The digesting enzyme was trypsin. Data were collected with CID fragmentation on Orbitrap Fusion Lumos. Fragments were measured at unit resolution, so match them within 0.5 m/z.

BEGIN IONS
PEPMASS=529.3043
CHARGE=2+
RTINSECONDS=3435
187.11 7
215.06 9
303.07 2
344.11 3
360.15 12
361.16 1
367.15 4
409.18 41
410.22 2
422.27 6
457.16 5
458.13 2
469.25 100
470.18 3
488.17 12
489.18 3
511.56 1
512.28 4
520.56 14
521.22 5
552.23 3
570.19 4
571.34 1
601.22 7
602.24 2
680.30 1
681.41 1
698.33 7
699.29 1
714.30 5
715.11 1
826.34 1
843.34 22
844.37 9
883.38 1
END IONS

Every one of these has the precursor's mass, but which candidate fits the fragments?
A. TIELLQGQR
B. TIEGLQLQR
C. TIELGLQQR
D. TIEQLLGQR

Option A. The b and y ion matches total 13 for A, 7 for B, 9 for C and 9 for D.

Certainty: 0.99
What each peak is:
m/z 303.07: y2 +QR
m/z 360.15: y3 +G
m/z 488.17: y4 +Q
m/z 601.22: y5 +L
m/z 714.30: y6 +L
m/z 843.34: y7 +E
m/z 422.27: y7²⁺
m/z 215.06: b2 +TI
m/z 344.11: b3 +E
m/z 457.16: b4 +L
m/z 570.19: b5 +L
m/z 698.33: b6 +Q
m/z 883.38: b8 +GQ
m/z 552.23: b5-H2O
m/z 680.30: b6-H2O
m/z 187.11: a2
m/z 520.56: prec-H2O²⁺
m/z 361.16: y3 M+1
m/z 458.13: b4 M+1
m/z 489.18: y4 M+1
m/z 571.34: b5 M+1
m/z 602.24: y5 M+1
m/z 699.29: b6 M+1
m/z 715.11: y6 M+1
m/z 844.37: y7 M+1